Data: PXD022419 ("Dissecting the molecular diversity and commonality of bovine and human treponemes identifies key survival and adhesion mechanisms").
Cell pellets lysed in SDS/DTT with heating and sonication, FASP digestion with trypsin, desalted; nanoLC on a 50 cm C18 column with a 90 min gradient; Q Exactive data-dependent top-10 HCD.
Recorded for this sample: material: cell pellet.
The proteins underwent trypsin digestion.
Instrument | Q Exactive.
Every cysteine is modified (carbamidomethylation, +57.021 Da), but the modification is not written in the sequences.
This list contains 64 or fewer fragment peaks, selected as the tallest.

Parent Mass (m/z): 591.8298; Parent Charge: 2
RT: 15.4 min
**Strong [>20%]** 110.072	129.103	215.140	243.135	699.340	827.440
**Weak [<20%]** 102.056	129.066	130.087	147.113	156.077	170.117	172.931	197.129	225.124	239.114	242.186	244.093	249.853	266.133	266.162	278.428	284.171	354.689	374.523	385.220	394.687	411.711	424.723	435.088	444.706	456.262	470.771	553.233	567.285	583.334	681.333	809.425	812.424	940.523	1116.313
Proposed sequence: EILKNEATHK
Confidence: 0.99
Other contenders: nothing close
Modifications: none
Precursor error: +3.9 ppm
Matched intensity: 84%
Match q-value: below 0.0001
Source protein: C4-type zinc ribbon domain-containing protein (HMPREF9195_02183, A0AA87NQI1)
Neutral mass: 1181.645 Da
Order not fixed by the main ion series: E1-I2, N5-E6
Labelled peaks: y1 147.11, y2 284.17, y3 385.22, y4 456.26, y6 699.34, y7 827.44, y8 940.52, y8^2 470.77, b2 243.14, y1-H2O 129.10, y1-NH3 130.09, y2-H2O 266.16, y5-H2O 567.29, y6-H2O 681.33, y7-H2O 809.43, b2-H2O 225.12, a1 102.06, a2 215.14, TH internal 239.11, LK internal 242.19, NE internal 244.09, imm(H) 110.07